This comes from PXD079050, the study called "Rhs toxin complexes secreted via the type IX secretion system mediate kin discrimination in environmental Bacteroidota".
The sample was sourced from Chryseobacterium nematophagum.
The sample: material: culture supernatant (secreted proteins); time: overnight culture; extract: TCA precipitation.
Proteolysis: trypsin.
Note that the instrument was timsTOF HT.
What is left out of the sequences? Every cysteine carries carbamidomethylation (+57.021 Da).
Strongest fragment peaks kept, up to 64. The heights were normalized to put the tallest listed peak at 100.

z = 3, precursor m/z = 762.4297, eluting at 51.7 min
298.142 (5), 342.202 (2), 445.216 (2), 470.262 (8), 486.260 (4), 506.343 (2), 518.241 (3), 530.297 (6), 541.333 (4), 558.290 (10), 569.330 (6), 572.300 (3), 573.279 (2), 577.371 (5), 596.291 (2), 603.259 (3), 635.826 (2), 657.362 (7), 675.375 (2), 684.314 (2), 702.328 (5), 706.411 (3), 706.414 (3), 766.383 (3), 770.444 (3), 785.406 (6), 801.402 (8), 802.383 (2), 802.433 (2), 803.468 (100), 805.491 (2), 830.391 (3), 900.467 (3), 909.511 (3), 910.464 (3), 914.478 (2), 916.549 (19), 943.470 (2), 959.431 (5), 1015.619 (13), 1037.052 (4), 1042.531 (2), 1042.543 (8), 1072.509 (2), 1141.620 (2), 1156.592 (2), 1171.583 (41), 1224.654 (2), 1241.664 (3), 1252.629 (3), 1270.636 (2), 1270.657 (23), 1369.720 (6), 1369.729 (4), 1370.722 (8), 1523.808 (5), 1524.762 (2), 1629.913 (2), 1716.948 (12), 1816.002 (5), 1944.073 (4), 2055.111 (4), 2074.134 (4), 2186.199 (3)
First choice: VLEQVSEKEEVVLPEAFLVK (near certain)
Modified residues: none
Formula: C105H173N23O33
Monoisotopic mass: 2284.2566 Da
Precursor error: +4.7 ppm
Bond coverage: 14 of 19
Protein's organism: Chryseobacterium nematophagum
Precursor neutral mass: 2284.267 Da
Residues the ladder does not order: K8-E9, A16-K20
Identified fragments:
m/z 298.142: internal PEA
m/z 342.202: b(3)
m/z 470.262: b(4)
m/z 486.260: internal KEEV
m/z 541.333: a(5)
m/z 558.290: internal PEAFL
m/z 569.330: b(5)
m/z 577.371: y(5)
m/z 635.826: b(11)++
m/z 657.362: internal PEAFLV
m/z 706.414: y(6)
m/z 785.406: b(7)
m/z 803.468: y(7)
m/z 916.549: y(8)
m/z 1015.619: y(9)
m/z 1037.052: y(18)++
m/z 1042.543: b(9)
m/z 1171.583: b(10)
m/z 1270.657: b(11)
m/z 1369.720: b(12)
m/z 1370.722: b(12) iso1
m/z 1629.913: y(14)
m/z 1716.948: y(15)
m/z 1816.002: y(16)
m/z 1944.073: y(17)
m/z 2055.111: y(18)-H2O
m/z 2186.199: y(19)